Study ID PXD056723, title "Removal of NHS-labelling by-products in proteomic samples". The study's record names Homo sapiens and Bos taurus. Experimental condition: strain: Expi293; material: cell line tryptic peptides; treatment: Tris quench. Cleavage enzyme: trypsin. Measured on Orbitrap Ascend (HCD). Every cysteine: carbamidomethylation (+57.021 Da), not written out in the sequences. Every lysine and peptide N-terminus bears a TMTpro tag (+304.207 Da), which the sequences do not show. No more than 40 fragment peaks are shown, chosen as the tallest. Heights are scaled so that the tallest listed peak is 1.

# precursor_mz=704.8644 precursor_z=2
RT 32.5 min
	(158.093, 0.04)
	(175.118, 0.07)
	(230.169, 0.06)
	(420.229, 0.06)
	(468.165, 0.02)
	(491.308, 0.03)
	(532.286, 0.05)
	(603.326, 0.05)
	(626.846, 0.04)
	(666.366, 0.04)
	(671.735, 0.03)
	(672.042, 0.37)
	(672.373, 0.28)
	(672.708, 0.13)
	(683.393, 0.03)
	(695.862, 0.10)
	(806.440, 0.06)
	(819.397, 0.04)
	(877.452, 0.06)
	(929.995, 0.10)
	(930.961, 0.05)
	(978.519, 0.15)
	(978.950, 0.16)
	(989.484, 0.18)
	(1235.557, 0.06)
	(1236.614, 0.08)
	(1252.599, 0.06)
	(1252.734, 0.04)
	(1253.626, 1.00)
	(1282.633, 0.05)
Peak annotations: 175.118 (y1 +R), 532.286 (y5), 603.326 (y6 +A), 819.397 (y8 +SE), 989.484 (y10 +GL), 877.452 (b6), 158.093 (y1-NH3), 695.862 (precursor-H2O 2+)
Match: DGLSEAAAQSR
Conf.: secure
Also possible: -
Modified residues: only the fixed ones
Elemental formula: C51[13C]7H98N16[15N]2O22
Calculated monoisotopic mass: 1407.7279 Da
Precursor error: -9.7 ppm
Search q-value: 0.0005